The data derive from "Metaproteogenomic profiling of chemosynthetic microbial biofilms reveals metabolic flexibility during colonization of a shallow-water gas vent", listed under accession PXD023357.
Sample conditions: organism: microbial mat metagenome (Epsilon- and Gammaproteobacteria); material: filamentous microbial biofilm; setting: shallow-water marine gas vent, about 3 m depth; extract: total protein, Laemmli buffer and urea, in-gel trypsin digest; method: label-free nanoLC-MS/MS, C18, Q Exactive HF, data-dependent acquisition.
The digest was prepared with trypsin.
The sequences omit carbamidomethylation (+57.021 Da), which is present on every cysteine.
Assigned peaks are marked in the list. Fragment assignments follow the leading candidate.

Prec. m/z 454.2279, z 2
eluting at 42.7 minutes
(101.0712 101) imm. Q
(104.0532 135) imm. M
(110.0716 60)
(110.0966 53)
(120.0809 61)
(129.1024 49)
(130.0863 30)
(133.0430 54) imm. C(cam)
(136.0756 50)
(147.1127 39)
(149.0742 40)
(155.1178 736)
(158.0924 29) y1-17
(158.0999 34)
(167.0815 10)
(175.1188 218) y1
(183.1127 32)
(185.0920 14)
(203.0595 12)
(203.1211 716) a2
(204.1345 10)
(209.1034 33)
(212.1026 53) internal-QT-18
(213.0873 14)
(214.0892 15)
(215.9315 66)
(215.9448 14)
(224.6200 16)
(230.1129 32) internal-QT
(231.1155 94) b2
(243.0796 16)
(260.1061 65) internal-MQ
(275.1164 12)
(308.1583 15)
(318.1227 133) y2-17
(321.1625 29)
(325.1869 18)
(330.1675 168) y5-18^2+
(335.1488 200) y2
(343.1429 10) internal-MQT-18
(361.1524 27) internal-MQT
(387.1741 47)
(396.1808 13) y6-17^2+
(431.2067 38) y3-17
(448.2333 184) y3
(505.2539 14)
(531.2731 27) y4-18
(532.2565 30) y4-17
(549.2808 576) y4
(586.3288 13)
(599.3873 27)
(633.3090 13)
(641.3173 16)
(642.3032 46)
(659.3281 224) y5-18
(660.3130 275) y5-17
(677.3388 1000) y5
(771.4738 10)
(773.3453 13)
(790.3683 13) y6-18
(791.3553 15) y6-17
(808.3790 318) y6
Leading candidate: VMQTLCR, 99%
Modifications: only the fixed ones | Calculated mass: 906.4415 Da | Error: -0.3 ppm | Bond coverage: 6 of 6 | Precursor neutral mass: 906.441 Da | Order not shown by the fragments: none